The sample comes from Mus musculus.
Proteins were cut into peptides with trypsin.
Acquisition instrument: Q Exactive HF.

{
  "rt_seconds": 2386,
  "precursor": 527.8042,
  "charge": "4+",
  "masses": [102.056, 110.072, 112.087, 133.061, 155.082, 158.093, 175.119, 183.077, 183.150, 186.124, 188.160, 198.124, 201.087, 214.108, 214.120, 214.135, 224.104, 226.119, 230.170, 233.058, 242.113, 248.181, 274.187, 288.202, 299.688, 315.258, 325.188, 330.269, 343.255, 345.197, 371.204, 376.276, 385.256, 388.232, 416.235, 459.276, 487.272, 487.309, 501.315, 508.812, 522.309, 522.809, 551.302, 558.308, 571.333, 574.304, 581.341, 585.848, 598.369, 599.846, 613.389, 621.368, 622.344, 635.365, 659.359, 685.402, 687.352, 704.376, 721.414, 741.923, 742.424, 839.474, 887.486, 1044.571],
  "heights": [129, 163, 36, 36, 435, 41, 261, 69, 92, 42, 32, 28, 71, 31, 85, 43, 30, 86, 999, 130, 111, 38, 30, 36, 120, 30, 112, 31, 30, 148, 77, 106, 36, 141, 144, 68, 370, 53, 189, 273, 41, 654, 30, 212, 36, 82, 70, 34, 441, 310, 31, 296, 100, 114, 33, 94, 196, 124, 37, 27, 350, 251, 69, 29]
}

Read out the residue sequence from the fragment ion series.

Neutral precursor mass: 2107.188 Da, from m/z 527.8042 at charge 4+.

Reading the y ions from the C-terminus, with water plus a proton (19.018) as the start:
y1 175.119: +156.101 = R
y2 274.187: +99.068 = V
y3 388.232: +114.045 = N
y4 501.315: +113.083 = L/I
y5 598.369: +97.054 = P
y6 685.402: +87.033 = S
y7 742.424: +57.022 = G
y8 839.474: +97.050 = P
Gap between the last y ion and the whole peptide (MH+): 1268.72 = an unread stretch

Take a proton (1.007) as the start and read the b series from the N-terminus:
b1 345.197: +344.190 = D with the terminal +229.16
b2 416.235: +71.038 = A
b3 487.272: +71.037 = A
b4 558.308: +71.036 = A
b5 687.352: +129.044 = E

From b 687.352, y 839.474 and the neutral mass: 582.38 = an unread stretch

Combined: (tmt)-DAAAE[582.38 Da]PGSPLNVR. These steps give only the mass of each gap. I and L are not distinguished.

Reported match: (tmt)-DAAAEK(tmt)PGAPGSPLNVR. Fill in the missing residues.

K(tmt)PGA weighs 582.369, for the gap of 582.38.
The peptide's calculated mass is 2107.179 Da.

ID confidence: very high
Peak identities:
- y1, 175.119
- y2, 274.187
- y3, 388.232
- y4, 501.315
- y5, 598.369
- y5++, 299.688
- y6, 685.402
- y7, 742.424
- y8, 839.474
- b1, 345.197
- b2, 416.235
- b3, 487.272
- b4, 558.308
- b5, 687.352
- b6++, 522.809
- b7++, 571.333
- b8++, 599.846
- b9++, 635.365
- y1-NH3, 158.093
- y3-NH3, 371.204
- y5-NH3, 581.341
- a3, 459.276
- a5, 659.359
- internal PG, 155.082
- internal AE-H2O, 183.077
- internal NV-CO, 186.124
- internal AE, 201.087
- internal NV, 214.120
- internal PGS-H2O, 224.104
- internal PGA, 226.119
- internal PGS, 242.113
- internal PLN, 325.188
- internal EK(tmt), 487.309
- immonium E, 102.056
- immonium R-NH3, 112.087
- whole tag, 230.170